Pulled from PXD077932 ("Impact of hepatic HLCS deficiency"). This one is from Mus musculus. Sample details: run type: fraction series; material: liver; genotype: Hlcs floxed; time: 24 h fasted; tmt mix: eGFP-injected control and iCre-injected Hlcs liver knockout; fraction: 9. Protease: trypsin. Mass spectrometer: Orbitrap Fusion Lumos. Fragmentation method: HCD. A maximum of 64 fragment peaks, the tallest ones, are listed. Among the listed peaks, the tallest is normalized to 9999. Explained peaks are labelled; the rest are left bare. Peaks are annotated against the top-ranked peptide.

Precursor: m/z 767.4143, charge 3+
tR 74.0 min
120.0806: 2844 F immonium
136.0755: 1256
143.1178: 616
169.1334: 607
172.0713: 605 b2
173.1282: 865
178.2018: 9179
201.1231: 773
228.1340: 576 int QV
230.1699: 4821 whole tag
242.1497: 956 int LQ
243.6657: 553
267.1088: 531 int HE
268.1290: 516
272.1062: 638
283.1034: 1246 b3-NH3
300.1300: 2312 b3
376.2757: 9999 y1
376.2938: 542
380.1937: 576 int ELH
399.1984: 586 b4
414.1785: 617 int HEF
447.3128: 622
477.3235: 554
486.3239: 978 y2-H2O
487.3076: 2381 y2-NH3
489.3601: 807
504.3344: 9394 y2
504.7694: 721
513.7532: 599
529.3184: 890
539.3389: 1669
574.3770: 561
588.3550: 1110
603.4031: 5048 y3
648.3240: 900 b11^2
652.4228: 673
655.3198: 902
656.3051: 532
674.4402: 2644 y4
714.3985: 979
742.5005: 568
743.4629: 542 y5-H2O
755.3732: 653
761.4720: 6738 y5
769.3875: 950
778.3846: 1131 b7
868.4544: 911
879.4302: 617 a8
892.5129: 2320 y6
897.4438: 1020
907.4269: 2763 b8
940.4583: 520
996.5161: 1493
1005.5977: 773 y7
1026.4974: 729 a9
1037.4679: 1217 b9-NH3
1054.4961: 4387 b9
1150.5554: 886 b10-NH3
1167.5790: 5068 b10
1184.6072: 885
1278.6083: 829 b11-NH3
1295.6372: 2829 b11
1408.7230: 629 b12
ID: NGQVELHEFLQLMSAVQK[TMT6plex] 0.99
Modifications: a TMT 6/10/11-plex tag on K18
Chemical formula: C99[13C]4H167N26[15N]O30S
Theoretical neutral mass: 2299.2197 Da
Precursor error: +0.6 ppm
Protein match: Glycerol-3-phosphate dehydrogenase, mitochondrial (Gpd2, Q64521)
Protein's organism: Mus musculus
Neutral mass: 2299.221 Da